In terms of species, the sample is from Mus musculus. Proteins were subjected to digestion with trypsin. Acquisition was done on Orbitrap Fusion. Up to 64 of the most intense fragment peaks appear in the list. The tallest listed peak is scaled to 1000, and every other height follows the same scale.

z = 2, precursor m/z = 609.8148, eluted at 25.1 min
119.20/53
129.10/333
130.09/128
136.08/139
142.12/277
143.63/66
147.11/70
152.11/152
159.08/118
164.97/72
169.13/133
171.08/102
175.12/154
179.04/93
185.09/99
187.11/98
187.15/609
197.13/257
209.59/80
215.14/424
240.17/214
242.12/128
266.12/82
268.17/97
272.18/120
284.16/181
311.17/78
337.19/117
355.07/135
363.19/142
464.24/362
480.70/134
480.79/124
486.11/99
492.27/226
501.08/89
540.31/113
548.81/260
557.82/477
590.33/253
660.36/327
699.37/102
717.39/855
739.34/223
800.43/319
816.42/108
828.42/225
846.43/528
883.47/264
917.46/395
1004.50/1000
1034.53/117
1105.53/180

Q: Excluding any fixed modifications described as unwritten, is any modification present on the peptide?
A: None to report.

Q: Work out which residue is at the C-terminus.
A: Residue: lysine (K).

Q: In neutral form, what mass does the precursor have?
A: From (m/z − 1.00728) × 2 we get 1217.615 Da.

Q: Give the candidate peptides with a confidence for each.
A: LTSAEGPVTTDK (99%)

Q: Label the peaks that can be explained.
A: [(129.10, "y_1-H2O+"), (130.09, "y_1-NH3+"), (147.11, "y_1+"), (159.08, "internal SA"), (187.15, "a_2+"), (197.13, "b_2-H2O+"), (215.14, "b_2+"), (284.16, "b_3-H2O+"), (363.19, "y_3+"), (464.24, "y_4+"), (660.36, "y_6+"), (699.37, "y_7-H2O+"), (717.39, "y_7+"), (828.42, "y_8-H2O+"), (846.43, "y_8+"), (917.46, "y_9+"), (1004.50, "y_10+"), (1105.53, "y_11+")]